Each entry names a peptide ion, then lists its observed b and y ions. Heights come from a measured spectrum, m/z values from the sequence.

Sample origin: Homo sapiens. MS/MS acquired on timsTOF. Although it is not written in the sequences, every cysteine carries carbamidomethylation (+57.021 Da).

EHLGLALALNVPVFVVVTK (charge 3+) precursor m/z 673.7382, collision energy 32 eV
248.160 , 50 y2; 380.193 , 73 b3; 403.232 , 62 b8++; 444.781 , 100 y8++; 446.297 , 26 y4; 545.366 , 48 y5;
550.298 , 21 b5; 621.336 , 33 b6; 692.434 , 52 y6; 734.420 , 93 b7; 791.503 , 39 y7; 805.457 , 27 b8;
888.555 , 90 y8; 918.541 , 78 b9; 987.624 , 23 y9; 1032.584 , 70 b10; 1101.667 , 24 y10; 1131.652 , 38 b11

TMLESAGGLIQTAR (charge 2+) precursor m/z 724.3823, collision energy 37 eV
233.095 , 14 b2; 346.180 , 49 b3; 347.204 , 16 y3; 475.222 , 20 b4; 475.262 , 51 y4; 562.254 , 13 b5;
588.346 , 56 y5; 633.291 , 10 b6; 690.313 , 15 b7; 701.430 , 16 y6; 747.334 , 20 b8; 758.452 , 6 y7;
815.473 , 92 y8; 860.418 , 17 b9; 886.510 , 52 y9; 973.502 , 18 b10; 973.543 , 100 y10; 1101.561 , 8 b11;
1102.585 , 67 y11; 1215.669 , 15 y12

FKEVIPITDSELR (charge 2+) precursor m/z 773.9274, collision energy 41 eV
276.171 , 26 b2; 288.203 , 35 y2; 405.213 , 41 b3; 504.278 , 56 y4; 504.282 , 48 b4; 617.366 , 34 b5;
619.305 , 16 y5; 720.352 , 16 y6; 833.436 , 26 y7; 928.550 , 9 b8; 930.489 , 100 y8; 1043.573 , 16 y9;
1043.577 , 29 b9; 1142.642 , 6 y10; 1271.684 , 38 y11

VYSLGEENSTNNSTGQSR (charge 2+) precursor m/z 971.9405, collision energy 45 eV
350.171 , 43 b3; 447.231 , 100 y4; 548.279 , 99 y5; 635.311 , 64 y6; 749.354 , 72 y7; 778.362 , 88 b7;
863.397 , 100 y8; 964.444 , 93 y9; 1051.476 , 35 y10

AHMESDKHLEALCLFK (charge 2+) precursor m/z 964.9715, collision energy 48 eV
294.181 , 55 y2; 469.186 , 62 b4; 671.245 , 29 b6; 751.417 , 12 y6; 799.340 , 100 b7; 880.460 , 60 y7;
936.399 , 97 b8